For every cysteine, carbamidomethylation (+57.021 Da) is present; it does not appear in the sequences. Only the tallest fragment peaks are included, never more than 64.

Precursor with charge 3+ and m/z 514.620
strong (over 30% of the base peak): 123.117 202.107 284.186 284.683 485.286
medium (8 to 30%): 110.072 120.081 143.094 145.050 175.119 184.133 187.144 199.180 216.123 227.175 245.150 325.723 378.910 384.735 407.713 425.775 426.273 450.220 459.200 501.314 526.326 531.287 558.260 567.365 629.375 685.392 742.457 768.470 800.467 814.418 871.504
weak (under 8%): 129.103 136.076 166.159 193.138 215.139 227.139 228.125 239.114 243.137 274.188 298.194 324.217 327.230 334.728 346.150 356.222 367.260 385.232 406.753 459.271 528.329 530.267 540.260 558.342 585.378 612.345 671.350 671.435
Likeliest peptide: HTGYVIELQNIVR
P(correct): 0.99
Modified residues: none
Theoretical neutral mass: 1540.8362 Da
Explained intensity: 18%
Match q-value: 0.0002
Species: Mus musculus
Precursor neutral mass: 1540.838 Da
Residues the ladder does not order: H1-T2, G3-Y4, V5-I6, N10-I11
Fragment assignments:
- immonium H, 110.072
- immonium Y, 136.076
- y1, 175.119
- b2, 239.114
- y2, 274.188
- b4, 459.200
- y4, 501.314
- b5-H2O, 540.260
- y5-NH3, 612.345
- y5, 629.375
- b6, 671.350
- y6, 742.457
- y7, 871.504

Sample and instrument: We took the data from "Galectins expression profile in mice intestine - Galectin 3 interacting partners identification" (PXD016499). Sample species: Mus musculus. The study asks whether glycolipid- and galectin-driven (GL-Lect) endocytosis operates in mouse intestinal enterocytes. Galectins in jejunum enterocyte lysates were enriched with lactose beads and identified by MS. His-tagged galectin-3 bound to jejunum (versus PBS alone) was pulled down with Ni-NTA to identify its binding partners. Recorded for this sample: strain: C57BL/6; material: jejunum enterocytes. The sample was digested using trypsin. Peptide fragmentation: HCD.